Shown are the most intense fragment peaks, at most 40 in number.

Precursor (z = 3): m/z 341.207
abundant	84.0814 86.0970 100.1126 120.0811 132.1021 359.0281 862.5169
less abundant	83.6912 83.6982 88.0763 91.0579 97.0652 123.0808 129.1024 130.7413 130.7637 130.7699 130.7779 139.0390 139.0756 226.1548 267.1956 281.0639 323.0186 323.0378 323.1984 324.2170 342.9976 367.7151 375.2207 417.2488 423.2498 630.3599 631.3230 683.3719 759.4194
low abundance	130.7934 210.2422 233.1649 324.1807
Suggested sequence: KPFEKFLL
Est. probability: 90%
PTMs: none
Chemical formula: C52H80N10O11
Monoisotopic mass: 1020.6008 Da
Matched intensity: 33%
Bond coverage: 3 of 7
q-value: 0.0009
Observed mass: 1020.599 Da
Order not shown by the fragments: K1-P2, F3-K5, F6-L7
Fragment assignments: 84.0814 imm. K-NH3, 86.0970 imm. L/I, 120.0811 imm. F, 132.1021 y1, 226.1548 b2, 630.3599 b5, 759.4194 b6-H2O

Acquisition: The sample derives from Homo sapiens. Sample details: material: lung tumor tissue; clinical group: non-small cell lung carcinoma; extract: MHC class I immunoprecipitation (W6/32), eluted peptides. Was there a digestion step? No, the peptides were measured without protease treatment. Mass spectrometer: orbitrap.